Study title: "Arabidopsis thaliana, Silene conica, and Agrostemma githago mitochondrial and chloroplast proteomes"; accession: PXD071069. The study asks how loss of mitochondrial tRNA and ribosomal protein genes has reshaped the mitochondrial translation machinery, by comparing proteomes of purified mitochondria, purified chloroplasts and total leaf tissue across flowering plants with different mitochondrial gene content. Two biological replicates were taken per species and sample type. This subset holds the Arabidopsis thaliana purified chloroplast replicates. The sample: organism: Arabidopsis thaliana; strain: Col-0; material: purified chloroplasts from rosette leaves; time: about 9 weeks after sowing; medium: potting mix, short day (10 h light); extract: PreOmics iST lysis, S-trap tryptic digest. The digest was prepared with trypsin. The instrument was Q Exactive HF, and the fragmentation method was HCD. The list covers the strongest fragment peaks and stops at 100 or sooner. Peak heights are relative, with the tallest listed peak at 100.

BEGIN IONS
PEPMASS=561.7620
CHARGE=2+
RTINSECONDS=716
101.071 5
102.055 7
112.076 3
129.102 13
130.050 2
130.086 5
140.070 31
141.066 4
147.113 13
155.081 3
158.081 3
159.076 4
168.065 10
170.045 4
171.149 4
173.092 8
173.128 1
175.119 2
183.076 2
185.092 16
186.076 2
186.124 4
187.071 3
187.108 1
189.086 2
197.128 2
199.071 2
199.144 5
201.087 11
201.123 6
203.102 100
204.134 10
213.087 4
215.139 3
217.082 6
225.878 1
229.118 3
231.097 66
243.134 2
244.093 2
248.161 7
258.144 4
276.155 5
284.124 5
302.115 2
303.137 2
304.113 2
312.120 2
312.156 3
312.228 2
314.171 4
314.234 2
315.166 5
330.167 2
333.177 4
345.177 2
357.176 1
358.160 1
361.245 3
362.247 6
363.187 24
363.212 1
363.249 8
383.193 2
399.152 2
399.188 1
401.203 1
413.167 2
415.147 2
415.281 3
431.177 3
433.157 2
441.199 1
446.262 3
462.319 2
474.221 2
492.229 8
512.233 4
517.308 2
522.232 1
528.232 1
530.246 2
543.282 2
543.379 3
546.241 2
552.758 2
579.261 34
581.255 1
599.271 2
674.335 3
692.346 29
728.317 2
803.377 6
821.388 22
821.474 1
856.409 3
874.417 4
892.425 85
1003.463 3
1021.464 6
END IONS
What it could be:
- TEAELSESEK (prob. 0.99)
Modified residues: none; Calculated monoisotopic mass: 1121.5088 Da; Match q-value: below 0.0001; Precursor neutral mass: 1121.509 Da; Residues whose order the peaks leave open: none
Peak annotations: y1 147.113 | y2 276.155 | y3 363.187 | y4 492.229 | y5 579.261 | y6 692.346 | y7 821.388 | y8 892.425 | y9 1021.464 | b2 231.097 | b4 431.177 | y1-H2O 129.102 | y1-NH3 130.086 | y2-H2O 258.144 | y3-H2O 345.177 | y4-H2O 474.221 | y6-H2O 674.335 | y7-H2O 803.377 | y8-H2O 874.417 | y9-H2O 1003.463 | b2-H2O 213.087 | b3-H2O 284.124 | b4-H2O 413.167 | a2 203.102 | precursor-H2O(2+) 552.758 | internal EA-CO 173.092 | internal LS-CO 173.128 | internal EA-H2O 183.076 | internal SE-CO 189.086 | internal SE-H2O 199.071 | internal EA 201.087 | internal LS 201.123 | internal EL-CO 215.139 | internal SE 217.082 | internal EL 243.134 | internal SES 304.113 | internal ELS-H2O 312.156 | internal AEL 314.171 | internal ELS 330.167 | internal AELS 401.203 | internal SESE 433.157 | imm. E 102.055